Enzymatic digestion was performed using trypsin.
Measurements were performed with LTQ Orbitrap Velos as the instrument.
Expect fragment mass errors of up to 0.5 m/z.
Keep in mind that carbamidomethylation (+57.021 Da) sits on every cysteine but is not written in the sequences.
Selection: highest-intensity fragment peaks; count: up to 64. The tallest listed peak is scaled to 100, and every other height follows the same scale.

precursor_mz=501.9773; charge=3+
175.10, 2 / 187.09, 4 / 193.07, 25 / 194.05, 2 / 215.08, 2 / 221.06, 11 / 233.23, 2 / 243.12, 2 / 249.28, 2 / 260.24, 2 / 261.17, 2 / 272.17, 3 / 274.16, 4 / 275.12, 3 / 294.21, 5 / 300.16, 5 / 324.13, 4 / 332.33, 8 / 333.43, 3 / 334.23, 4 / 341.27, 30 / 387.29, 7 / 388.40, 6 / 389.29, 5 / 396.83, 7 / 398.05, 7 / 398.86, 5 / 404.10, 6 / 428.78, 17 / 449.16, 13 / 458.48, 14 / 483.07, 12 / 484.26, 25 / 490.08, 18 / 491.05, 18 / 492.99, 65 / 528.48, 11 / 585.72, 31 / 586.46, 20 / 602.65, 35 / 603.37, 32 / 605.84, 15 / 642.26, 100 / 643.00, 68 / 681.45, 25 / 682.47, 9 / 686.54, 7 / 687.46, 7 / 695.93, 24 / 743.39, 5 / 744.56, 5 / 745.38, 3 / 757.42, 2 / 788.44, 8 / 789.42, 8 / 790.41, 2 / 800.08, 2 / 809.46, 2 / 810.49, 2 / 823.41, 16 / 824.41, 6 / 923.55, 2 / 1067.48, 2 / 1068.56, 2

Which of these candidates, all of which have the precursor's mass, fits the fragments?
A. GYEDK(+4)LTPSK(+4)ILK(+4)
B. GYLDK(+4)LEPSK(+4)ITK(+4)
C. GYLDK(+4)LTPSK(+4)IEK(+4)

Choose B, GYLDK(+4)LEPSK(+4)ITK(+4). b and y ions that find a matching peak: 3 for A, 12 for B and 10 for C.

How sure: 0.99
Labelled peaks: {"y6+": 681.45, "y6++": 341.27, "y7+ +E": 810.49, "y8+ +L": 923.55, "y9++ +K(+4)": 528.48, "y10++ +D": 585.72, "y11++ +L": 642.26, "y11+++": 428.78, "y12+++ +Y": 483.07, "b2+ +GY": 221.06, "b3+ +L": 334.23, "b4+ +D": 449.16, "b7+ +K(+4)LE": 823.41, "y6-H2O++": 332.33, "a2+": 193.07, "y6+ 13C": 682.47, "b7+ 13C": 824.41}